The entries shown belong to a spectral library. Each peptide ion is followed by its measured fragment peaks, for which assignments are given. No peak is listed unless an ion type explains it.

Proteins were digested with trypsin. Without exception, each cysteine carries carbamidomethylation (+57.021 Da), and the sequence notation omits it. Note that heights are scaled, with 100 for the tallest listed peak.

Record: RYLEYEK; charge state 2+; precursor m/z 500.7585
84.044 [23%] <immonium E-H2O>
84.081 [100%] <immonium K-NH3>
86.097 [11%] <immonium L/I>
101.107 [5%] <immonium K>
102.055 [61%] <immonium E>
129.102 [71%] <y1-H2O>
130.086 [74%] <y1-NH3>
136.076 [61%] <immonium Y>
147.113 [75%] <y1>
258.144 [30%] <y2-H2O>
276.154 [16%] <y2>
320.168 [3%] <b2>
405.261 [3%] <a3>
433.255 [12%] <b3>
439.220 [11%] <y3>
534.304 [10%] <a4>
545.272 [4%] <b4-NH3>
562.298 [81%] <b4>
697.367 [15%] <a5>
725.362 [34%] <b5>
854.401 [33%] <b6>
ID confidence: 99%

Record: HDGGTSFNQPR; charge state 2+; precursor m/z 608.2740
110.071 [49%] <immonium H>
253.094 [28%] <b2>
255.144 [8%] <y2-NH3>
272.171 [8%] <y2>
310.116 [6%] <b3>
514.271 [9%] <y4>
599.763 [13%] <precursor-NH3++>
849.420 [5%] <y7>
906.443 [10%] <y8>
945.444 [5%] <y9-H2O>
963.454 [48%] <y9>
1078.506 [47%] <y10>
1215.549 [100%] <precursor>
ID confidence: 99%

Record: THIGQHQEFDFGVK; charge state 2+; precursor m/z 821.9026
120.081 [4%] <immonium F>
129.102 [13%] <y1-H2O>
130.086 [12%] <y1-NH3>
147.113 [24%] <y1>
205.097 [1%] <internal FG>
211.120 [7%] <a2>
221.103 [4%] <b2-H2O>
223.154 [2%] <internal HI-CO>
239.114 [100%] <b2>
246.182 [11%] <y2>
251.151 [3%] <internal HI>
266.126 [2%] <internal QH>
303.203 [17%] <y3>
308.172 [2%] <internal HIG>
334.186 [4%] <b3-H2O>
352.198 [40%] <b3>
409.222 [4%] <b4>
450.270 [46%] <y4>
451.208 [3%] <internal GQHQ>
537.278 [10%] <b5>
565.298 [4%] <y5>
656.331 [2%] <b6-H2O>
674.337 [7%] <b6>
712.365 [9%] <y6>
802.389 [6%] <b7>
841.409 [8%] <y7>
931.440 [7%] <b8>
952.445 [4%] <y8-NH3>
969.466 [10%] <y8>
1078.511 [3%] <b9>
1106.521 [15%] <y9>
1193.532 [21%] <b10>
1234.580 [3%] <y10>
1291.604 [35%] <y11>
1397.625 [9%] <b12>
1404.688 [14%] <y12>
1496.700 [3%] <b13>
ID confidence: 99%

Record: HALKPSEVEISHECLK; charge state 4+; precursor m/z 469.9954
130.087 [35%] <y1-NH3>
133.043 [7%] <immonium C(cam)>
147.113 [38%] <y1>
181.109 [35%] <a2>
183.114 [19%] <b5+++>
209.103 [100%] <b2>
242.186 [8%] <y2-H2O>
260.197 [16%] <y2>
304.178 [58%] <b3-H2O>
322.189 [18%] <b3>
354.141 [6%] <internal SHE>
420.227 [20%] <y3>
549.274 [34%] <y4>
686.330 [29%] <y5>
773.365 [25%] <y6>
1015.490 [9%] <y8>
ID confidence: 99%